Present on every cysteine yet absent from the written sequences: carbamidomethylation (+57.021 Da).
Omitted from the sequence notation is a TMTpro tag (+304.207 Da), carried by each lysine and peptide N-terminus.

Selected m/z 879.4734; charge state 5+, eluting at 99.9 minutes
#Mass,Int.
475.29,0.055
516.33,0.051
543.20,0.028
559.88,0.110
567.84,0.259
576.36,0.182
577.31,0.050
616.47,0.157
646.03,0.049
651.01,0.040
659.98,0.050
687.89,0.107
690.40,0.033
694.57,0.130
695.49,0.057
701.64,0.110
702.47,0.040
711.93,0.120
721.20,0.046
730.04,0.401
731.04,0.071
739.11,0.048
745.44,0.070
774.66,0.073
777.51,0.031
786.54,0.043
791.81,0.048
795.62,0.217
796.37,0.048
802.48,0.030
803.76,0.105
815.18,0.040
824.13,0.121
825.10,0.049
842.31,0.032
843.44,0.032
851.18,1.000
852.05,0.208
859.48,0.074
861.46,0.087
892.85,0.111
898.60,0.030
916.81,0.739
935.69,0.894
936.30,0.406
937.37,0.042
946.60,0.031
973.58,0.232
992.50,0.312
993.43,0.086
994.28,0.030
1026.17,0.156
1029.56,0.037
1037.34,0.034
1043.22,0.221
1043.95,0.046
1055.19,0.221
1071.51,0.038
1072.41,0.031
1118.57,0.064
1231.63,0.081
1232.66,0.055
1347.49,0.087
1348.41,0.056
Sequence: GITPWSDGLSTGLGPELSSTKPPTDGSQRPQEGK
ID confidence: 99%
Next best: nothing close
PTMs: only the fixed ones
Precursor error: -1.7 ppm
Bond coverage: 15 of 33
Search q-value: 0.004
Protein: Rab-like protein 6 (Rabl6, A6JT87)
Observed mass: 4392.331 Da
Order not shown by the fragments: G1-I2, P4-W5, D7-G8, P15-L17, S18-K21, P23-D25, G26-K34
Ions assigned:
646.03 → y9(2+)
802.48 → y12(2+)
851.18 → y13(2+)
803.76 → y17(3+)
916.81 → y20(3+)
935.69 → y21(3+)
973.58 → y22(3+)
992.50 → y23(3+)
1026.17 → y24(3+)
1055.19 → y25(3+)
475.29 → b2
576.36 → b3
859.48 → b5
946.60 → b6
1118.57 → b8
559.88 → b8(2+)
1231.63 → b9
616.47 → b9(2+)
795.62 → b13(2+)
824.13 → b14(2+)
1347.49 → b21(2+)
577.31 → b3+i
1232.66 → b9+i

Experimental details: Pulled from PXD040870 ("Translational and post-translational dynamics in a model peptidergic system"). The sample was sourced from Rattus norvegicus. Tissue lysed, trypsin digested, TMTpro 16-plex labelled and pooled; high pH reversed-phase fractionation (20 fractions) or TiO2/FeNTA phosphopeptide enrichment; nano-LC Orbitrap Fusion Lumos, SPS-MS3. Recorded for this sample: strain: Sprague Dawley; material: supraoptic nucleus (neuronal cell bodies); group: treatments mixed within TMT plex: control and 48 h water deprivation; fraction: 13. The proteins underwent trypsin digestion. Instrument: Orbitrap Fusion Lumos, CID. Fragment m/z values are accurate only to about 0.5.